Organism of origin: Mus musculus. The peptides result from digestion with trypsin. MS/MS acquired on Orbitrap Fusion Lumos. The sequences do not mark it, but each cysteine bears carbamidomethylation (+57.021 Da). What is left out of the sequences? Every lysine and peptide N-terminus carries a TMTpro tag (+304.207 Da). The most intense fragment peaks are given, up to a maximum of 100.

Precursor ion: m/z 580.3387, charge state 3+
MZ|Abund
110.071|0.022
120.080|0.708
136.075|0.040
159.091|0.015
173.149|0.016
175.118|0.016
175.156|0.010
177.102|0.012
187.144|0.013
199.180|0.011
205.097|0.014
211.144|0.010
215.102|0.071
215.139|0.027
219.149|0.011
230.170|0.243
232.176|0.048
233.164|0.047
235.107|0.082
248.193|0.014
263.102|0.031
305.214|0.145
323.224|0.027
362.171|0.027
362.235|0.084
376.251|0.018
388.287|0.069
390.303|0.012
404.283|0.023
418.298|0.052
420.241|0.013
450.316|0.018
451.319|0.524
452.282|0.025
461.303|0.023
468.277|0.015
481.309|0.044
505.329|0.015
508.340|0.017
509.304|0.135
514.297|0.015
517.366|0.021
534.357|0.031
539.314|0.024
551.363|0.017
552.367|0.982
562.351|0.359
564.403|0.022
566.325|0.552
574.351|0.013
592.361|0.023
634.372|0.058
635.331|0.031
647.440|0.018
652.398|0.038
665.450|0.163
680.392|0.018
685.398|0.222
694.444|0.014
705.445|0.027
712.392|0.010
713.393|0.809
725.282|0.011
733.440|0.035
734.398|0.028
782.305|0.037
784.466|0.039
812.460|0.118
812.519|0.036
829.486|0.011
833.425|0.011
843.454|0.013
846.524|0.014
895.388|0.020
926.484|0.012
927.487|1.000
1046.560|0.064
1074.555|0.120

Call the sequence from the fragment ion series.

The precursor at m/z 580.3387, charge 3+, has a neutral mass of 1737.994 Da.

y ladder from the C-terminus, baseline water + proton = 19.018:
y1 451.319: +432.301 = K(+304.21)
y2 552.367: +101.048 = T
y3 665.450: +113.083 = L/I
y4 812.519: +147.069 = F
Taking the last y ion from MH+ leaves 926.48 = unidentified residues

b ladder, starting at 1.007 for a proton, read from the N-terminus:
b1 362.235: +361.228 = G with the terminal +304.21
b2 509.304: +147.069 = F
b3 566.325: +57.021 = G
b4 713.393: +147.068 = F
b5 812.460: +99.067 = V
b6 927.487: +115.027 = D
b7 1074.555: +147.068 = F
Delta (MH+ - H2O - last b): 646.44 = unidentified residues

The peptide matched here is GFGFVDFITK; its mass is calculated as 1737.995 Da. The mass differences alone cannot distinguish L from I.

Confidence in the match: 99%
Fragment matches: 927.487 b6; 552.367 y2; 713.393 b4; 120.080 imm F; 566.325 b3; 451.319 y1; 685.398 a4; 665.450 y3; 305.214 cleaved tag; 509.304 b2; 1074.555 b7; 812.460 b5; 362.235 b1; 235.107 internal DF-CO; 215.102 internal VD; 1046.560 a7; 481.309 a2; 784.466 a5; 812.519 y4; 534.357 y2-H2O; 263.102 internal DF; 215.139 internal IT; 362.171 internal FVD; 647.440 y3-H2O; 205.097 internal FG; 187.144 internal IT-CO; 177.102 internal FG-CO